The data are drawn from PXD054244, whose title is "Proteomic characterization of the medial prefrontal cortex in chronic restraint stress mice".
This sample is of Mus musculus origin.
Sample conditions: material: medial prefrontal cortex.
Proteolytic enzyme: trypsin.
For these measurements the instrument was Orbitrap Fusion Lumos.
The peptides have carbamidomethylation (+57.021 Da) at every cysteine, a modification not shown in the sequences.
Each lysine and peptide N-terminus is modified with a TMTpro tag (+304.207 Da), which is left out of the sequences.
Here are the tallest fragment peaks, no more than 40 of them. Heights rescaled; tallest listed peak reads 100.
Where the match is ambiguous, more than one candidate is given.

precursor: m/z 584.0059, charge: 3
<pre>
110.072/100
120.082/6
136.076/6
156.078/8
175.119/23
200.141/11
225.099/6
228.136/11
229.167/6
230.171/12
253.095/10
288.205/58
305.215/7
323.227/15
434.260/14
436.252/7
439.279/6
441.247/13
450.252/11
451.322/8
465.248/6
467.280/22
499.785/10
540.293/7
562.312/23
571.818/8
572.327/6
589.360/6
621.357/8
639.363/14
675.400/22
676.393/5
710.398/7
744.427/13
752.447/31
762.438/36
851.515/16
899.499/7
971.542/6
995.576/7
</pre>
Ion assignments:
- 175.119: y1
- 288.205: y2
- 540.293: y4
- 639.363: y5
- 752.447: y6
- 851.515: y7
- 434.260: b1
- 562.312: b2
- 675.400: b3
- 762.438: b4
- 899.499: b5
- 450.252: b5²⁺
- 499.785: b6²⁺
- 621.357: y5-H2O
- 971.542: y8-NH3
- 744.427: b4-H2O
- 441.247: b5-H2O²⁺
- 225.099: int SH
- 253.095: int HD
- 465.248: int LVHD
- 110.072: H immonium
- 305.215: whole tag
Candidate: EQLSHVLVHDIR
Probability: 99%
Mods: only the fixed ones
Calculated monoisotopic mass: 1748.9858 Da
Intensity explained: 74%
Backbone bonds with an ion: 10 of 11
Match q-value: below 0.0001
Source protein: 480-kDa ankyrinG (Ank3, W6PPR4)
Location: 2857-2868
Stretches of unproven order: H9-D10